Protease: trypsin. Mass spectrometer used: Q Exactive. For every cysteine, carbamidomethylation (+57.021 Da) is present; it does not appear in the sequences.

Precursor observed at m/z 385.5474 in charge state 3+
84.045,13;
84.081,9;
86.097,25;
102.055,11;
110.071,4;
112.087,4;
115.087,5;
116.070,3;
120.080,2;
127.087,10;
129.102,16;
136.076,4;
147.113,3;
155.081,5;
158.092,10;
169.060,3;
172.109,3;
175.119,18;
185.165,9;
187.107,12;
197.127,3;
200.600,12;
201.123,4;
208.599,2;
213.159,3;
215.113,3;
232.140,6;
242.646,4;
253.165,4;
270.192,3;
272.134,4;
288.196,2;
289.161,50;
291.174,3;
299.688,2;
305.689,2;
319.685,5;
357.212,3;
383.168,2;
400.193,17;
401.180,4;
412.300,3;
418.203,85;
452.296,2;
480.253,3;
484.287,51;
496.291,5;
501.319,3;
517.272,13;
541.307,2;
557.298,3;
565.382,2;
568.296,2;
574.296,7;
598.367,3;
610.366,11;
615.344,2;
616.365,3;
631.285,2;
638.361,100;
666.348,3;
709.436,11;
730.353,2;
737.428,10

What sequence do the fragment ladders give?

A precursor at m/z 385.5474 with charge 3+ means a neutral mass of 1153.620 Da.

y series, C-terminal residue first, counted from water plus a proton (19.018):
y1 175.119: +156.101 = R
y2 232.140: +57.021 = G
y3 289.161: +57.021 = G
y4 418.203: +129.042 = E
y5 517.272: +99.069 = V
y6 574.296: +57.024 = G
What remains between the final y ion and the whole peptide (MH+)? 580.33 = a gap (residues unknown)

From a start of one proton (1.007), the b ions read from the N-terminal end:
b2 270.192: +269.185 = a gap consistent with L/I + R
b4 484.287: +214.095 = a gap consistent with D + V
b6 638.361: +154.074 = a gap consistent with G + P
b7 737.428: +99.067 = V

Joining the ladders at b 484.287 and y 574.296: 97.05 = P

Reading, N- to C-terminus: (269.185 Da)(214.095 Da)PGVEGGR (unresolved stretches are given as masses).

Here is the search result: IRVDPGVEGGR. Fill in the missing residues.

IR accounts for the 269.185 gap (calc. 269.185).
VD accounts for the 214.095 gap (calc. 214.095).
Peptide mass: 1153.620 Da (calculated).

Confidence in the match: near certain, 99%
Peak annotations: 84.045 Imm-E-H2O | 86.097 Imm-L/I | 102.055 Imm-E | 112.087 Imm-R-NH3 | 127.087 b2-NH3²⁺ | 155.081 internal PG | 158.092 y1-NH3 | 175.119 y1 | 200.600 y4-H2O²⁺ | 215.113 y2-NH3 | 232.140 y2 | 242.646 b4²⁺ | 253.165 b2-NH3 | 270.192 b2 | 272.134 y3-NH3 | 289.161 y3 | 291.174 b5²⁺ | 319.685 b6²⁺ | 400.193 y4-H2O | 401.180 y4-NH3 | 418.203 y4 | 484.287 b4 | 517.272 y5 | 574.296 y6 | 610.366 a6 | 638.361 b6 | 709.436 a7 | 737.428 b7